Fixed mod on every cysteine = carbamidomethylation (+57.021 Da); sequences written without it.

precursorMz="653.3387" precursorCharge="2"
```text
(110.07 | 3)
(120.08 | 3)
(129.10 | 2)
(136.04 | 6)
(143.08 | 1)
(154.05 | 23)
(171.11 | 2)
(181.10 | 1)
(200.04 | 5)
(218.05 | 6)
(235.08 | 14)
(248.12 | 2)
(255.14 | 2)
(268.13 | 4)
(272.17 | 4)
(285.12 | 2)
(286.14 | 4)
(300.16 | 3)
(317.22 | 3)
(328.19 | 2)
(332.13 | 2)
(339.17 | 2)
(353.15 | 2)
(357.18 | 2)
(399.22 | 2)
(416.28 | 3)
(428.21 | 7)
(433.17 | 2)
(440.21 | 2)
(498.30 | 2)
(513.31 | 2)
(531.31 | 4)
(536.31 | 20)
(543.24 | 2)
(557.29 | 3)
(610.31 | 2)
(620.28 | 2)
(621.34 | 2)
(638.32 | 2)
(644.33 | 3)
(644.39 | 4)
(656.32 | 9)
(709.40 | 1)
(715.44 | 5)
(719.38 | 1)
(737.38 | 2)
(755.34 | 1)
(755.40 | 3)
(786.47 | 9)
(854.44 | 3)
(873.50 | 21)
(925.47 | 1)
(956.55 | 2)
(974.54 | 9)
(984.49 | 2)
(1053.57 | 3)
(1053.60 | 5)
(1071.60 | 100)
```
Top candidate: SM(ox)PTSAALDVVAK, probability 99%
PTMs: oxidation on M2
Calculated mass: 1304.6646 Da
Share of listed intensity explained: 66%
Bonds covered: 8 of 12
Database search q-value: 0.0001
Residues whose order the peaks leave open: S1-M2, D9-V10, V11-K13
Fragment assignments:
y(3) 317.22
y(5) 531.31
y(6) 644.39
y(7) 715.44
y(8) 786.47
y(9) 873.50
y(10) 974.54
y(11) 1071.60
y(11)++ 536.31
b(2) 235.08
b(3) 332.13
b(4) 433.17
y(1)-H2O 129.10
y(5)-H2O 513.31
y(10)-H2O 956.55
y(11)-H2O 1053.60
b(3)-CH4SO 268.13
precursor-CH4SO++ 621.34
precursor-H2O++ 644.33
int AA 143.08
int VA 171.11
int PTS 286.14
int ALD 300.16
int LDV 328.19

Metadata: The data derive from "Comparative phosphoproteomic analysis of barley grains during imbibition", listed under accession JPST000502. The study asks how after-ripening, which reduces grain dormancy, changes phosphosignaling in barley embryos during water imbibition. Freshly harvested and after-ripened half-grains were imbibed for 0, 1, 3 and 10 h, and the phosphoproteomes of the dissected embryos were compared. Conditions of this sample: organism: Hordeum vulgare; strain: Golden Promise; material: embryo; extract: phosphopeptide enrichment (HAMMOC, titania). The enzyme used for digestion was trypsin. The instrument in this experiment was TripleTOF 5600.